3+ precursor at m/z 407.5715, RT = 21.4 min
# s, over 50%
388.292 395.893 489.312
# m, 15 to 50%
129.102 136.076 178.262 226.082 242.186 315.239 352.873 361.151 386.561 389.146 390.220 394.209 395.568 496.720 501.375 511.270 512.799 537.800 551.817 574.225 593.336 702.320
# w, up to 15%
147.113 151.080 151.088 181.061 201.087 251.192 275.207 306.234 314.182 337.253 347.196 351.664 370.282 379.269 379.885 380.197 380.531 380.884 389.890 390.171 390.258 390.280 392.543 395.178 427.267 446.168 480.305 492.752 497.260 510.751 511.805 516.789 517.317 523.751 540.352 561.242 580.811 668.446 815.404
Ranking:
1. ENYGQKIIKK (0.99)
Modified residues: none
Calculated mass: 1219.6925 Da
Neutral mass: 1219.693 Da
What each peak is: 147.113: y1+; 275.207: y2+; 388.292: y3+; 501.375: y4+; 251.192: y4++; 315.239: y5++; 379.269: y6++; 489.312: y8++; 537.800: b9++; 129.102: y1-H2O+; 370.282: y3-H2O+; 226.082: b2-H2O+; 389.146: b3-H2O+; 446.168: b4-H2O+; 574.225: b5-H2O+; 702.320: b6-H2O+; 351.664: b6-H2O++; 815.404: b7-H2O+; 314.182: internal GQK; 427.267: internal GQKI; 136.076: imm. Y

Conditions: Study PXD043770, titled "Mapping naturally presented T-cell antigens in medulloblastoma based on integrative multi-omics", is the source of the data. organism=Homo sapiens. The sample: material: brain tumor tissue; clinical group: medulloblastoma; extract: HLA class I immunoprecipitation (W6/32). The analysis was done without digesting the sample with a protease. How were the spectra acquired? On Orbitrap Fusion Lumos, using CID.